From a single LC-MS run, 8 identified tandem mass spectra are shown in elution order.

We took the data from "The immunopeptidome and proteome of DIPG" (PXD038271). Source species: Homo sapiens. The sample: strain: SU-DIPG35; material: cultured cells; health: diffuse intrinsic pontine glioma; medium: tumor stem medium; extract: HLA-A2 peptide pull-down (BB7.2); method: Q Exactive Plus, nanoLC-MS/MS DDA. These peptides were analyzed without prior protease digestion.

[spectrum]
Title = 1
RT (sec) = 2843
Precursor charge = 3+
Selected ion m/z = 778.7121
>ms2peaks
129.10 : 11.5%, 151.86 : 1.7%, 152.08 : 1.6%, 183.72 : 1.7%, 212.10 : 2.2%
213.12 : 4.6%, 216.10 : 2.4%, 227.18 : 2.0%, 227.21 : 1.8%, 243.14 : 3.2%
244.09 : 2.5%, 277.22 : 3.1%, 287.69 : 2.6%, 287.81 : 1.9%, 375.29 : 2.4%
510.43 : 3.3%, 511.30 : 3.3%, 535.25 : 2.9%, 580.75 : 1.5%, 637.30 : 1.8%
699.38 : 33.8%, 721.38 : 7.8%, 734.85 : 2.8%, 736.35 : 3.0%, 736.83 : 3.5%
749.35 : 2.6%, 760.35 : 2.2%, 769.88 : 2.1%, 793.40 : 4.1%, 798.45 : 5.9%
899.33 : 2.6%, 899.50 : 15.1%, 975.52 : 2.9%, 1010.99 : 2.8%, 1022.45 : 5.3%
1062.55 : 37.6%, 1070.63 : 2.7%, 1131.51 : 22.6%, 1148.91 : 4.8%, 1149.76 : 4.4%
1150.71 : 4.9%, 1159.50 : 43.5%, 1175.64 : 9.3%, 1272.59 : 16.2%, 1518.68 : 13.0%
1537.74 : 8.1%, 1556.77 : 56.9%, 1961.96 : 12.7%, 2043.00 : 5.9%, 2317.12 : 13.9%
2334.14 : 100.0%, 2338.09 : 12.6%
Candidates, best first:
1) [+42.0106]-SGGKYVDSEGHLYTVPIREQG - high
Fragment annotation: 699.38 (y6) | 798.45 (y7) | 899.50 (y8) | 1062.55 (y9) | 1175.64 (y10) | 793.40 (y14++) | 244.09 (b3) | 535.25 (b5) | 749.35 (b7) | 1022.45 (b10) | 1159.50 (b11) | 1272.59 (b12) | 1518.68 (b14-H2O) | 760.35 (b14-NH3++) | 216.10 (a3) | 1131.51 (a11) | 2334.14 (precursor) | 243.14 (internal GGK)

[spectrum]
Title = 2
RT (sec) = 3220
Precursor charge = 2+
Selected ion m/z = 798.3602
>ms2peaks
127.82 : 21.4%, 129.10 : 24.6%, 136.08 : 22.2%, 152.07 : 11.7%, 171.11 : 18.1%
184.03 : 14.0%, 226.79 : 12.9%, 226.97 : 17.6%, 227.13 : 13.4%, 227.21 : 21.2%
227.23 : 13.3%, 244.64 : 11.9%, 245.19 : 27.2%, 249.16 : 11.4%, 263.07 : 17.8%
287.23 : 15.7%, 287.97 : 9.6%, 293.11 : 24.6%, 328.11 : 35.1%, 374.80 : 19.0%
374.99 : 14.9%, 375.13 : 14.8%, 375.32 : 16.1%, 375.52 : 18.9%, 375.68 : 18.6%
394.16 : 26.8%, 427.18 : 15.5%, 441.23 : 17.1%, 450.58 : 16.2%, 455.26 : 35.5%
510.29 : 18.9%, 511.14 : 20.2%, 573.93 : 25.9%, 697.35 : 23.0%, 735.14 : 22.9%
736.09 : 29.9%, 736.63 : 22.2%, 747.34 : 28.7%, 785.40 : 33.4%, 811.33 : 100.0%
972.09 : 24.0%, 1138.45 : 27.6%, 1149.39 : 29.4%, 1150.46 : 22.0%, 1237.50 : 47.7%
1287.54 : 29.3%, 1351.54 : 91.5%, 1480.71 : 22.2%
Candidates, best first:
1) KM[+15.9949]YEGGEPDDVGGLL - high
Fragment annotation: 245.19 (y2) | 785.40 (y8) | 811.33 (b7) | 1237.50 (b11) | 1351.54 (b13) | 1287.54 (b13-CH4SO) | 328.11 (internal PDD) | 427.18 (internal PDDV) | 136.08 (Y immonium)

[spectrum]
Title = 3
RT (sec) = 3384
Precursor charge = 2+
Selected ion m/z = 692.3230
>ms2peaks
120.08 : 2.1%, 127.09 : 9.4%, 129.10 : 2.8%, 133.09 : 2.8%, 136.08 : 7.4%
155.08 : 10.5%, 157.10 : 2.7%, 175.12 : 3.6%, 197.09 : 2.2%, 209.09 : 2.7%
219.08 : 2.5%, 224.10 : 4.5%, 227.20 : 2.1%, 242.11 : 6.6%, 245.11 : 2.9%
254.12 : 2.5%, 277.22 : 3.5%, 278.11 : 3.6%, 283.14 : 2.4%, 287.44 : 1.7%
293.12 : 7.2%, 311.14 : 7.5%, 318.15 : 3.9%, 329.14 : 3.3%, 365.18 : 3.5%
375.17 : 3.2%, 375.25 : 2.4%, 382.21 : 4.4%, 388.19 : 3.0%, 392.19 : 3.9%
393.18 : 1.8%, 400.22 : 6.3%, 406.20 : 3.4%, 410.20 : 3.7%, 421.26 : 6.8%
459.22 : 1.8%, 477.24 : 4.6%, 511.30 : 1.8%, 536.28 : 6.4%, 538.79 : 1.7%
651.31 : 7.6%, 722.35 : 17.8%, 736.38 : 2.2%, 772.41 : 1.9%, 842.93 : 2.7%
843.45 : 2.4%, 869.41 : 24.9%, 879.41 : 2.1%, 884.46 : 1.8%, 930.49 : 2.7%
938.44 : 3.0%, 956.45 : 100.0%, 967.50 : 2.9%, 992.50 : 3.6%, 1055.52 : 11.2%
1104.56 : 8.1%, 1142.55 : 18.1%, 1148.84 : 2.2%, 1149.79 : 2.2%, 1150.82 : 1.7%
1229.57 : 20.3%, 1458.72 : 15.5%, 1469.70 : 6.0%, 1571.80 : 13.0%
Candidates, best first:
1) GPSSVSFADDFVR - very high
Fragment annotation: 175.12 (y1) | 421.26 (y3) | 536.28 (y4) | 651.31 (y5) | 722.35 (y6) | 869.41 (y7) | 956.45 (y8) | 1055.52 (y9) | 1142.55 (y10) | 1229.57 (y11) | 155.08 (b2) | 242.11 (b3) | 329.14 (b4) | 938.44 (y8-H2O) | 224.10 (b3-H2O) | 311.14 (b4-H2O) | 410.20 (b5-H2O) | 127.09 (a2) | 120.08 (F immonium)

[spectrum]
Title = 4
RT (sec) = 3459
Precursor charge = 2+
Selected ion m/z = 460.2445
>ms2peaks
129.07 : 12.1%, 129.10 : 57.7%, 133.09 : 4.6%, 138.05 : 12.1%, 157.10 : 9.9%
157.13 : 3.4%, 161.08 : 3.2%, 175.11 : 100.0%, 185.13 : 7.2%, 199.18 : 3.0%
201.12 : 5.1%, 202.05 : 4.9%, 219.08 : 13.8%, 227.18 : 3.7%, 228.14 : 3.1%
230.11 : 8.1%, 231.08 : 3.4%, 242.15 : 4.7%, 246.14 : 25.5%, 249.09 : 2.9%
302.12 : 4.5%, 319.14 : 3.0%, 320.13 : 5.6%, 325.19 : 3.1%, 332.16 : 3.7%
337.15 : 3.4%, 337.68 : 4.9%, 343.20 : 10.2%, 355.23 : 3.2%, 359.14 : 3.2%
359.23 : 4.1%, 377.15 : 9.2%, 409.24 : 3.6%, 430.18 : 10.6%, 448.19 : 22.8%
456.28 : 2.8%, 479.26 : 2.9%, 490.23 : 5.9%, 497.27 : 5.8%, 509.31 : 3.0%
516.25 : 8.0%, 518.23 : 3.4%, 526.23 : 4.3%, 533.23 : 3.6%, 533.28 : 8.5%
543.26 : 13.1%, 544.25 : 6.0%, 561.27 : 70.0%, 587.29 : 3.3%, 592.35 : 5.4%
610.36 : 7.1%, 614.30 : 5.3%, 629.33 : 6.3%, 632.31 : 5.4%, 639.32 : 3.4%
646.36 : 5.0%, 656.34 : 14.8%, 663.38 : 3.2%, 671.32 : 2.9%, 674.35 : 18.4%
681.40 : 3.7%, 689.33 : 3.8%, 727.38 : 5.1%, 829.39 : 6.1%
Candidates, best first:
1) AM[+15.9949]TQLLAGV - very high
Fragment annotation: 175.11 (y2) | 246.14 (y3) | 359.23 (y4) | 219.08 (b2) | 320.13 (b3) | 448.19 (b4) | 561.27 (b5) | 674.35 (b6) | 157.10 (y2-H2O) | 228.14 (y3-H2O) | 302.12 (b3-H2O) | 430.18 (b4-H2O) | 497.27 (b5-CH4SO) | 543.26 (b5-H2O) | 610.36 (b6-CH4SO) | 656.34 (b6-H2O) | 681.40 (b7-CH4SO) | 727.38 (b7-H2O) | 533.28 (a5) | 646.36 (a6) | 129.07 (internal AG) | 157.13 (internal LA-CO) | 185.13 (internal LA) | 199.18 (internal LL-CO) | 227.18 (internal LL) | 230.11 (internal TQ) | 231.08 (internal M[+15.9949]T-H2O) | 242.15 (internal QL) | 249.09 (internal M[+15.9949]T) | 325.19 (internal TQL-H2O) | 343.20 (internal TQL) | 355.23 (internal QLL) | 359.14 (internal M[+15.9949]TQ-H2O) | 377.15 (internal M[+15.9949]TQ) | 456.28 (internal TQLL) | 490.23 (internal M[+15.9949]TQL)

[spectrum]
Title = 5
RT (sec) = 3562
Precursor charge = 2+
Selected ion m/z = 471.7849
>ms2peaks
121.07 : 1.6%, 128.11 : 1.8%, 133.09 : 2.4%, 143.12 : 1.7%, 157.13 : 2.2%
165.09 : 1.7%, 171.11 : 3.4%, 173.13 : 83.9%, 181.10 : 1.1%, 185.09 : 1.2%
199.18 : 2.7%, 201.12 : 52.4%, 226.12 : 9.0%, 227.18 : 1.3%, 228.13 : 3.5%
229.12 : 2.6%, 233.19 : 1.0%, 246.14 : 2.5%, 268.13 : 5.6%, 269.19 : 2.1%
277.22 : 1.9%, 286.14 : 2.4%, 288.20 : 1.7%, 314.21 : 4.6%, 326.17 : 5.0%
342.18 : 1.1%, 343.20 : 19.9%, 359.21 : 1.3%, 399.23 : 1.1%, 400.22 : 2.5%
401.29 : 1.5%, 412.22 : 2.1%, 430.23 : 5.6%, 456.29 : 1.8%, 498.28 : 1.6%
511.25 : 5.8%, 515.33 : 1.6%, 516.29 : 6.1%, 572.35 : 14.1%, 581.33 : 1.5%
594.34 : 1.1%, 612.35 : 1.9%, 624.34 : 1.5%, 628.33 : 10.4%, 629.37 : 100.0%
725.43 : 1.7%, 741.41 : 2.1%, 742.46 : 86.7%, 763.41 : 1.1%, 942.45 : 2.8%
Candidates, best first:
1) SLLGGNIRL - very high
Fragment annotation: 288.20 (y2) | 401.29 (y3) | 515.33 (y4) | 572.35 (y5) | 629.37 (y6) | 742.46 (y7) | 201.12 (b2) | 314.21 (b3) | 612.35 (y6-NH3) | 725.43 (y7-NH3) | 173.13 (a2) | 143.12 (internal LG-CO) | 171.11 (internal LG) | 199.18 (internal LL-CO) | 227.18 (internal LL) | 228.13 (internal NI) | 342.18 (internal LGGN)

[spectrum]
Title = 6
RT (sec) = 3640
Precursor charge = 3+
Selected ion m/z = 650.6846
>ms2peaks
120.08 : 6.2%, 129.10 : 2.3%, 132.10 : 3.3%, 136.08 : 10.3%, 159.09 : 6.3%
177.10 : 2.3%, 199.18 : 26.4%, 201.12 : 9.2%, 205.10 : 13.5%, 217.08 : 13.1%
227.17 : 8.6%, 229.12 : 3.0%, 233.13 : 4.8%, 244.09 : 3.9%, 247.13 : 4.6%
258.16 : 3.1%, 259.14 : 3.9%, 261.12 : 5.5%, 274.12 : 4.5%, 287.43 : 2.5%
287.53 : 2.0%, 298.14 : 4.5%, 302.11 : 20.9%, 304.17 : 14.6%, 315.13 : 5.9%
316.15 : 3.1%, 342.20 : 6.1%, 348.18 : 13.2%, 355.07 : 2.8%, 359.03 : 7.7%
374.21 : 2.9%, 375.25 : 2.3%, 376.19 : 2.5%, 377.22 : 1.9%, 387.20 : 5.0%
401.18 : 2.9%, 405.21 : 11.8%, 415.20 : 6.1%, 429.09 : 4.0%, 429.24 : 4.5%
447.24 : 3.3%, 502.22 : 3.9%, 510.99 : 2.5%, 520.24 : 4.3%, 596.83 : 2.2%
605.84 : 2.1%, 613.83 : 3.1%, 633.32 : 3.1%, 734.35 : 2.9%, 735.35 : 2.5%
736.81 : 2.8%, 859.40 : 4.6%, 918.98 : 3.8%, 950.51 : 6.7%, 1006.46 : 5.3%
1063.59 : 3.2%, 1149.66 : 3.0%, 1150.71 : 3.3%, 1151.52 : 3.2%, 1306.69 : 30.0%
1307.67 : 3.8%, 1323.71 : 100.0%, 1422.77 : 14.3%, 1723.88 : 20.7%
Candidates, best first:
1) ILDWVPYINGKFKKDN - very high
Fragment annotation: 376.19 (y3) | 950.51 (y8) | 1063.59 (y9) | 613.83 (y10++) | 1323.71 (y11) | 1422.77 (y12) | 1723.88 (y14) | 918.98 (y15++) | 227.17 (b2) | 342.20 (b3) | 1306.69 (y11-NH3) | 199.18 (a2) | 201.12 (internal LD-CO) | 229.12 (internal LD) | 233.13 (internal PY-CO) | 261.12 (internal PY) | 274.12 (internal DW-CO) | 302.11 (internal DW) | 374.21 (internal PYI) | 401.18 (internal DWV) | 415.20 (internal LDW) | 120.08 (F immonium) | 136.08 (Y immonium) | 159.09 (W immonium)

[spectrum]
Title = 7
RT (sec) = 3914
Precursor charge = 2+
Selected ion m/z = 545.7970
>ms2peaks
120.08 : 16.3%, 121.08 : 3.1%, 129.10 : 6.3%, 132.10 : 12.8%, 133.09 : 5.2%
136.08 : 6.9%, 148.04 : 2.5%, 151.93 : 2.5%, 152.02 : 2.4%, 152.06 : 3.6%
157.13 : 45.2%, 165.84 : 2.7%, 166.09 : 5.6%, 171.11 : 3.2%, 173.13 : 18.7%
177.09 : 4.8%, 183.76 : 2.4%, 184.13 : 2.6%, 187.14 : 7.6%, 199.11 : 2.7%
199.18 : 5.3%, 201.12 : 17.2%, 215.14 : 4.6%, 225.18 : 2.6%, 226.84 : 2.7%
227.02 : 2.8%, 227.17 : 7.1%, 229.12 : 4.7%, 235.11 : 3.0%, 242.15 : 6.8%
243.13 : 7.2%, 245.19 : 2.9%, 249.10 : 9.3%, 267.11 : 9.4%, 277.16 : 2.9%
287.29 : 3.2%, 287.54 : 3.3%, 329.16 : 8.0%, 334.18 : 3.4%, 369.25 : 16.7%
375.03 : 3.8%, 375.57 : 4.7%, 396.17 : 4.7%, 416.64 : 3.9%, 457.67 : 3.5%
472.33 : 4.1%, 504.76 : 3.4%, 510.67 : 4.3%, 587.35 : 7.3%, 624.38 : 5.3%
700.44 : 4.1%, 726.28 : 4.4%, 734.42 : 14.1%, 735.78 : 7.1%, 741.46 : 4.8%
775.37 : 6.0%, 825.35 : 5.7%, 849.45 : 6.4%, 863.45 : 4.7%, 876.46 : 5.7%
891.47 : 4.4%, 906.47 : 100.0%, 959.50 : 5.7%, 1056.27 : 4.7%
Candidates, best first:
1) ALGDFDRALL - very high
Fragment annotation: 132.10 (y1) | 245.19 (y2) | 472.33 (y4) | 587.35 (y5) | 734.42 (y6) | 849.45 (y7) | 906.47 (y8) | 242.15 (b3) | 775.37 (b7) | 959.50 (b9) | 157.13 (a2) | 171.11 (internal LG)

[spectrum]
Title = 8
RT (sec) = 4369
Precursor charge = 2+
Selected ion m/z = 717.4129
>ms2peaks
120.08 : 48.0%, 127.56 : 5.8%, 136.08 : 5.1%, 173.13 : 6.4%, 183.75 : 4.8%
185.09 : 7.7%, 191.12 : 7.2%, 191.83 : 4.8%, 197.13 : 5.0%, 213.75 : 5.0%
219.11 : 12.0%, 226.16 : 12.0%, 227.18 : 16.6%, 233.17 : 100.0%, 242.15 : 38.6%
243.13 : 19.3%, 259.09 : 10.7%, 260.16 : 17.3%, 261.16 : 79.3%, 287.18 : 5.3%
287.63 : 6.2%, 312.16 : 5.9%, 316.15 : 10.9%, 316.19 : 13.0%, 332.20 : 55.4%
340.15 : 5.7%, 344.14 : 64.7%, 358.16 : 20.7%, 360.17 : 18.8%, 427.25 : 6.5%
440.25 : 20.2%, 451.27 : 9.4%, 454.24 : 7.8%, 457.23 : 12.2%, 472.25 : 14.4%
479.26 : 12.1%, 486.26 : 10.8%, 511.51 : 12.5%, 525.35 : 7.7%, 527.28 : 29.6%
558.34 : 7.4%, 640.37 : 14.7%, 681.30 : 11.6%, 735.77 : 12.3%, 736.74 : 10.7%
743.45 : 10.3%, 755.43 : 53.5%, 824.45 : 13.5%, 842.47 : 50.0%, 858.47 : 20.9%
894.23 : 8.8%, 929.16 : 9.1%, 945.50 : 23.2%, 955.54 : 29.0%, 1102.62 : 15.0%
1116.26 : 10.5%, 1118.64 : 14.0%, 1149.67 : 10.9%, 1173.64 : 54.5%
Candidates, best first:
1) FIAFLSPKVDPSL - very high
Fragment annotation: 316.19 (y3) | 755.43 (y7) | 842.47 (y8) | 955.54 (y9) | 1102.62 (y10) | 1173.64 (y11) | 261.16 (b2) | 332.20 (b3) | 479.26 (b4) | 1118.64 (b10) | 640.37 (y6-H2O) | 824.45 (y8-H2O) | 233.17 (a2) | 451.27 (a4) | 185.09 (internal SP) | 191.12 (internal AF-CO) | 219.11 (internal AF) | 226.16 (internal PK) | 312.16 (internal VDP) | 440.25 (internal PKVD) | 120.08 (F immonium)